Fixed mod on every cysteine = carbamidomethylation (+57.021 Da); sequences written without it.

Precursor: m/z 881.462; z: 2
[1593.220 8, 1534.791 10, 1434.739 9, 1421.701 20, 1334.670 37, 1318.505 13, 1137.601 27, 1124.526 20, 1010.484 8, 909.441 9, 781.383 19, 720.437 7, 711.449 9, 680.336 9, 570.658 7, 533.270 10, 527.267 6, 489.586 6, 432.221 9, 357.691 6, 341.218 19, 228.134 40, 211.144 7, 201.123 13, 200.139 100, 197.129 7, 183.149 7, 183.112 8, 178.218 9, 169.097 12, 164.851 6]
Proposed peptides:
1. NILSPLNTQTFTGNNK (0.99)
Modifications: none
Molecular formula: C76H124N22O26
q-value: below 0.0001
Observed mass: 1760.909 Da
Order taken from the database: N1-I2, P5-L6, G13-K16
Fragment annotation:
183.112,LS-H2O internal
183.149,PL-CO internal
200.139,a2
201.123,LS internal
211.144,PL internal
228.134,b2
341.218,b3
432.221,y4
533.270,y5
680.336,y6
781.383,y7
909.441,y8
1010.484,y9
1124.526,y10
1334.670,y12
1421.701,y13
1534.791,y14

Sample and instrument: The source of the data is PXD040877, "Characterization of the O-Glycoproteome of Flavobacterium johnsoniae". Species of origin: Flavobacterium johnsoniae UW101. The digest was prepared with trypsin. Note that the instrument was Orbitrap Fusion Lumos.